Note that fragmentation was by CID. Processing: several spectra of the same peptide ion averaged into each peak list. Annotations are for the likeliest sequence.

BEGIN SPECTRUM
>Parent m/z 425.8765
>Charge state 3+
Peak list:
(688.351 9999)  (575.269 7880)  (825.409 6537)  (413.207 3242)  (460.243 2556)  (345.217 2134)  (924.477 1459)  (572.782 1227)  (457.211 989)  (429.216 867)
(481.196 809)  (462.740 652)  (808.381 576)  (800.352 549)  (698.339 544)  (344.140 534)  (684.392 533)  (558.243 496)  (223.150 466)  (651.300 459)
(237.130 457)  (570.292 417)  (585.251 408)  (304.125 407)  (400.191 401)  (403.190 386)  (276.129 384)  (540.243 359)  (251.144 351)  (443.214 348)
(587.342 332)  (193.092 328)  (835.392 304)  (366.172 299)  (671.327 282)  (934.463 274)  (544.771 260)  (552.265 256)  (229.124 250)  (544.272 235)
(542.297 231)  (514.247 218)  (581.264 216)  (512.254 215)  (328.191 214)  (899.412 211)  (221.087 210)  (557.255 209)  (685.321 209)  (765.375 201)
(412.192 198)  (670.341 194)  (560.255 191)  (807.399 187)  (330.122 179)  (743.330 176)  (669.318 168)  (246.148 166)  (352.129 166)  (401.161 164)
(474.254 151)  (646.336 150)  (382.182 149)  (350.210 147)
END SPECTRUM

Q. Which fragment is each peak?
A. 345.22 y3, 460.24 y4, 575.27 y5, 688.35 y6, 825.41 y7, 413.21 y7++, 924.48 y8, 462.74 y8++, 544.27 y9++, 572.78 y10++, 352.13 b3, 229.12 y2-NH3, 328.19 y3-NH3, 443.21 y4-NH3, 557.26 y5-H2O, 558.24 y5-NH3, 670.34 y6-H2O, 671.33 y6-NH3, 807.40 y7-H2O, 808.38 y7-NH3, 193.09 internal GY-CO, 221.09 internal GY, 223.15 internal HI-CO, 237.13 internal VH, 251.14 internal HI, 330.12 internal DDV, 344.14 internal IDD, 350.21 internal VHI, 366.17 internal HID, 400.19 internal YVH, 401.16 internal DDVA, 457.21 internal GYVH, 481.20 internal HIDD, 544.77 y9++ 13C

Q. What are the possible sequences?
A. {"MGYVHIDDVAR": "confident"}

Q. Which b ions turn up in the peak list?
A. b3.

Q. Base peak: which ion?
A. m/z 688.351 is due to y6, that is, the last 6 residues (IDDVAR), charge 1+.